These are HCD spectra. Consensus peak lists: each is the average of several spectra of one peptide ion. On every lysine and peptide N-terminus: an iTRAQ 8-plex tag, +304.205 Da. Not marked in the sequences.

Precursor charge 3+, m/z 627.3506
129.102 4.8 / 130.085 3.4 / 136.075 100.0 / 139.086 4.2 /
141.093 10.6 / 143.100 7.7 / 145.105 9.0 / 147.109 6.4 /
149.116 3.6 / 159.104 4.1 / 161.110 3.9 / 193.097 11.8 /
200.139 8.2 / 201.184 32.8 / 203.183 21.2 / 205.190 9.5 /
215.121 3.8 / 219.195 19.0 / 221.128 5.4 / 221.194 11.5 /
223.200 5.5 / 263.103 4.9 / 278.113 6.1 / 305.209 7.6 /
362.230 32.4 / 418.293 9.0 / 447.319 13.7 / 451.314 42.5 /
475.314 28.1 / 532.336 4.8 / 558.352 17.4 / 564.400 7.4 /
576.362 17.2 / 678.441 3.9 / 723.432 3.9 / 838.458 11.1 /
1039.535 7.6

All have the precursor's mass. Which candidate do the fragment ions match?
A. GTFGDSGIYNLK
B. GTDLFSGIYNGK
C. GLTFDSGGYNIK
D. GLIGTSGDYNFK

Answer C: GLTFDSGGYNIK. Totals of matched b and y ions: 5 for A, 3 for B, 9 for C and 3 for D.

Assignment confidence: 99%
Peak annotations: 136.075: Y immonium, 451.314: y1, 362.230: b1, 475.314: b2, 558.352: b3-H2O, 576.362: b3, 447.319: a2, 838.458: b5, 305.209: intact tag, 1039.535: b8, 564.400: y2, 278.113: YN internal, 263.103: FD internal, 678.441: y3, 723.432: b4